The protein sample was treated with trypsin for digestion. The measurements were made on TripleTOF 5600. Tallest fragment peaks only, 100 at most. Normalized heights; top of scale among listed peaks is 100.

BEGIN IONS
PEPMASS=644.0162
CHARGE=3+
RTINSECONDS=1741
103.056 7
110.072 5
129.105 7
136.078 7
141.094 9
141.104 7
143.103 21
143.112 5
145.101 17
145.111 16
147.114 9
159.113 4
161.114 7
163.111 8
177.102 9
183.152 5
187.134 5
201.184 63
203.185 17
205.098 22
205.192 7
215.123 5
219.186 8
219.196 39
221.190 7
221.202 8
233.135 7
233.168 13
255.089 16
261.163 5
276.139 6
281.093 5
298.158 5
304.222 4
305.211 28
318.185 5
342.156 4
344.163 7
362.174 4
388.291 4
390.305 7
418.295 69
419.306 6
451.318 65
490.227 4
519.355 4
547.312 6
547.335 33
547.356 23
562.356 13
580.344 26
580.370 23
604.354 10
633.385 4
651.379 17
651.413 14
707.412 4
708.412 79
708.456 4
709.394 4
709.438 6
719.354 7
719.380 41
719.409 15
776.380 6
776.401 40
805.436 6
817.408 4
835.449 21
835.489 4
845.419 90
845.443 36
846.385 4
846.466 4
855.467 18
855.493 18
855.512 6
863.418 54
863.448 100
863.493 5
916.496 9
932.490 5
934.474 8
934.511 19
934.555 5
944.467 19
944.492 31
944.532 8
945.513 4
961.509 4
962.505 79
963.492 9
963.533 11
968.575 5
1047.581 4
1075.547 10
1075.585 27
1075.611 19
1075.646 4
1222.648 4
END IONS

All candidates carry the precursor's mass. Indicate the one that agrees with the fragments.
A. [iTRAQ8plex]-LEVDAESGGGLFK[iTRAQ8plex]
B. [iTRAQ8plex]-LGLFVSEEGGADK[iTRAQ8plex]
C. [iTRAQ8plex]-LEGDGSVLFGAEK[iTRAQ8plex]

C; [iTRAQ8plex]-LEGDGSVLFGAEK[iTRAQ8plex].

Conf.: 0.99
Peak assignments: 451.318 (y1) | 580.370 (y2) | 708.412 (y4) | 855.493 (y5) | 968.575 (y6) | 418.295 (b1) | 547.335 (b2) | 604.354 (b3) | 719.380 (b4) | 776.401 (b5) | 863.448 (b6) | 962.505 (b7) | 1075.585 (b8) | 1222.648 (b9) | 562.356 (y2-H2O) | 633.385 (y3-H2O) | 845.419 (b6-H2O) | 944.492 (b7-H2O) | 390.305 (a1) | 934.511 (a7) | 305.211 (whole tag)